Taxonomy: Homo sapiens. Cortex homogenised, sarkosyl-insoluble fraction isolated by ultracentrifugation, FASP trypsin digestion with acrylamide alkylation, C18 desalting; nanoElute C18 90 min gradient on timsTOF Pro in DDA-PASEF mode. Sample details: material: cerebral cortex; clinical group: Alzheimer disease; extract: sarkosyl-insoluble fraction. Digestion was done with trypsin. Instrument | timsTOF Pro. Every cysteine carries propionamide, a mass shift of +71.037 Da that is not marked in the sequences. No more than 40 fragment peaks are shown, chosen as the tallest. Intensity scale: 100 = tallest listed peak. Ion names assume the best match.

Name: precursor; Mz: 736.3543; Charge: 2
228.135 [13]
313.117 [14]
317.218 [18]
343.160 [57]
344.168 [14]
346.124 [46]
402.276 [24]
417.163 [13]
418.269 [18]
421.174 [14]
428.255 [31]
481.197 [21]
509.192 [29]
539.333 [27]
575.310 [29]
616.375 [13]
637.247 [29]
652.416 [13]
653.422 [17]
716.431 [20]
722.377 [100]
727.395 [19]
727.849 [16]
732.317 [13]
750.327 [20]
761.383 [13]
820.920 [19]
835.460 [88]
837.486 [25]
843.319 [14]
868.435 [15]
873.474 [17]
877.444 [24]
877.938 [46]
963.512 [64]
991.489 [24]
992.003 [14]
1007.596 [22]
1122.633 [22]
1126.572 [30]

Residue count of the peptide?
Residue count: 12.

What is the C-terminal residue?
Lysine (K)

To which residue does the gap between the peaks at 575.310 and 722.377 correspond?
For a gap of 147.067, the match is phenylalanine (F), with residue mass 147.068.

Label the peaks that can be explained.
y3 +LGK 317.22; y5 +EE 575.31; y6 +F 722.38; y7 +L 835.46; y8 +Q 963.51; y9 +Y 1126.57; b3 +TDE 346.12; b4 +Y 509.19; b5 +Q 637.25; b6 +L 750.33; y4-18 428.26; b6-18 732.32; a4 481.20; precursor-17(2+) 727.85; int(EYQ) 421.17

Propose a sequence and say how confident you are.
TDEYQLFEELGK (0.99)

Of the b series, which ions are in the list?
b3, b4, b5 and b6.

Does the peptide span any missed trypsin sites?
No, none.

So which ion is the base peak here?
The m/z 722.377 peak is y6, meaning the last 6 residues (FEELGK), charge 1+.